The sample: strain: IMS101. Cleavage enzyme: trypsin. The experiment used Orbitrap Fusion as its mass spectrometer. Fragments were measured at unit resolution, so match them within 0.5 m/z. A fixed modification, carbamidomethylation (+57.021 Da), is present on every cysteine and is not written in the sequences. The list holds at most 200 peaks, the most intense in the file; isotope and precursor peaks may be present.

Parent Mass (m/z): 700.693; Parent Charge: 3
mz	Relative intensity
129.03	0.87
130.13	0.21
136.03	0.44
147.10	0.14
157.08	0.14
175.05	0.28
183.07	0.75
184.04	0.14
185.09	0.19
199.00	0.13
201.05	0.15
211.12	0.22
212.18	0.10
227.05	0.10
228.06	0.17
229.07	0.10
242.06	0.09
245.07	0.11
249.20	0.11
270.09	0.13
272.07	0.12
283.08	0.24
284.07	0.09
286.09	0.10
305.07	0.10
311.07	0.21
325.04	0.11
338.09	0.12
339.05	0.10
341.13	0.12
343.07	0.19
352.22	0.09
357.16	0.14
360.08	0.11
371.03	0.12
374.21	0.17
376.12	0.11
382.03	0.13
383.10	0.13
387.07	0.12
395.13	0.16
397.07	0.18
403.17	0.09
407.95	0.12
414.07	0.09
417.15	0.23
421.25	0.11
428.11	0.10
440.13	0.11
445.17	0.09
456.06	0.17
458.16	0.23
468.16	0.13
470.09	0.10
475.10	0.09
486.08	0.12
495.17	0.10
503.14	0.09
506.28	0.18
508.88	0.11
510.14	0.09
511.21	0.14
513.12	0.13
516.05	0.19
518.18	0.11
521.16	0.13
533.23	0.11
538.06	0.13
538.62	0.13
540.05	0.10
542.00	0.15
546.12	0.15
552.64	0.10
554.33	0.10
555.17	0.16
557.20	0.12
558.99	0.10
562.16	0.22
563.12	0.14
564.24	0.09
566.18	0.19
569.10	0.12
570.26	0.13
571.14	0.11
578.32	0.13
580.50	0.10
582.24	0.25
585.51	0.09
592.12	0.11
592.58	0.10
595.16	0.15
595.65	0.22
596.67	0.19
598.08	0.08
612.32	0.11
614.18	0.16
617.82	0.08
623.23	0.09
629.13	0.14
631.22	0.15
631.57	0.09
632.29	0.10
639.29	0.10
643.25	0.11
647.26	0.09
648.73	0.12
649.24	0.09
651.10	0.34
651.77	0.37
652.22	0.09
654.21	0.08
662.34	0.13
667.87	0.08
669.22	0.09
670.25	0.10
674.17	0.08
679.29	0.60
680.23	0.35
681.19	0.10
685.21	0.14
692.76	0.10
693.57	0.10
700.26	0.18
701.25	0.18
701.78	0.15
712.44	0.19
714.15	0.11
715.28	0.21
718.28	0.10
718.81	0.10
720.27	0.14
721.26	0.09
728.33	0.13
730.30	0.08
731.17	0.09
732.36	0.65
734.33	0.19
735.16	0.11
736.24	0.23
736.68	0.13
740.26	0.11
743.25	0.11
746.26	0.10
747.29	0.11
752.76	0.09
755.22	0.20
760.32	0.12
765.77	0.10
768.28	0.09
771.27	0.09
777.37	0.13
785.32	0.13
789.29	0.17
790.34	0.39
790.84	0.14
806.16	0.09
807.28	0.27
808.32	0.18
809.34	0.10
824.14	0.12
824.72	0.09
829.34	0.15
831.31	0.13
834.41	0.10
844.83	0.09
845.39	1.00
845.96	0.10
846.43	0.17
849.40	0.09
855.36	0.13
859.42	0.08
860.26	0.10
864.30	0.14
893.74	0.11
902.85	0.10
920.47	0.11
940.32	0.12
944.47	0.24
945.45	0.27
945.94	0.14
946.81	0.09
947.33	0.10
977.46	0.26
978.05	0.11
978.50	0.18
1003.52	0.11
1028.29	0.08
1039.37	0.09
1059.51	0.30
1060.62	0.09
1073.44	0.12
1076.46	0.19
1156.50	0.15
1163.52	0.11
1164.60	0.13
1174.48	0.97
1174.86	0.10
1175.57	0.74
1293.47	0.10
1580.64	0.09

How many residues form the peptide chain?
The peptide is 19 residues long.

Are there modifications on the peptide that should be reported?
No modifications to list.

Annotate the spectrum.
129.03 = y1-H2O, 183.07 = a2, 679.29 = y6, 136.03 = imm. Y, 790.34 = y15^2+ or b7-H2O, 680.23 = y6 isotope, 1059.51 = y10-NH3, 945.45 = y17^2+, 977.46 = y9 or b18^2+, 582.24 = y5, 211.12 = b2, 397.07 = y3, 374.21 = b3, 147.10 = y1, 511.21 = y4, 521.16 = b4, 920.47 = y8, 1163.52 = y11, 1060.62 = y10-NH3 isotope, 647.26 = b12^2+ or y12^2+

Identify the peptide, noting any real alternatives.
1) PIYFATDESVGLKPANSYK (prob. 0.99)

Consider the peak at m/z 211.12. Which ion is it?
The peak at m/z 211.12 belongs to b2, i.e. the first 2 residues (PI), charge 1+.

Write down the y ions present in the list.
y1, y3, y4, y5, y6, y8, y11 and y17.

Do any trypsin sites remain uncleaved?
No.